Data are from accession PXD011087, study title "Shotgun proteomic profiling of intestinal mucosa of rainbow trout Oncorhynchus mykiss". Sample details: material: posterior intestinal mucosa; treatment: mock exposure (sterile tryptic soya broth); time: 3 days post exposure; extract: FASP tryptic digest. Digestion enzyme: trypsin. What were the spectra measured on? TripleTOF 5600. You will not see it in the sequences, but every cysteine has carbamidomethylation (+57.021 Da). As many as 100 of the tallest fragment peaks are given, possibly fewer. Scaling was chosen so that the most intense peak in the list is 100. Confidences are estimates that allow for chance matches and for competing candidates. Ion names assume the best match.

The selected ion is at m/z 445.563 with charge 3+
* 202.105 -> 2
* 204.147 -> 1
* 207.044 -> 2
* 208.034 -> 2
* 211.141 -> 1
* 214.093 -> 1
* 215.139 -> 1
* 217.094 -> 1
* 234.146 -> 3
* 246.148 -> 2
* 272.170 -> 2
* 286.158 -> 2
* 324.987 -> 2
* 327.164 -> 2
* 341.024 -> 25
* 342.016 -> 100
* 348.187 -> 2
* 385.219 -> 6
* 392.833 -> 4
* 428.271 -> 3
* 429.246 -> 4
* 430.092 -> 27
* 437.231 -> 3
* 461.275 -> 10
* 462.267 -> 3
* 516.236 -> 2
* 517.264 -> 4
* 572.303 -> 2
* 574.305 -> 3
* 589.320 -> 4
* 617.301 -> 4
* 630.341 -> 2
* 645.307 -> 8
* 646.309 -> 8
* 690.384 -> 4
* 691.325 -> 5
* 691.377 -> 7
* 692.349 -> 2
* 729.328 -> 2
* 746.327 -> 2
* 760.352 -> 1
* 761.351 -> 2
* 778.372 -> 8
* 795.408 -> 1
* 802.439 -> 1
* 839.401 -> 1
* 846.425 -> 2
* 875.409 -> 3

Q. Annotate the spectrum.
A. y2 +SK = 234.15, y3 +N = 348.19, y4 +L = 461.28, y5 +Q = 589.32, y6 +T = 690.38, b3 +LRD = 385.22, b5 +ME = 645.31, y5-NH3 = 572.30, y5-H2O 2+ = 286.16, b6-NH3 = 729.33

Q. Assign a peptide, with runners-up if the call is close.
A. LRDMETQLNSK (0.99)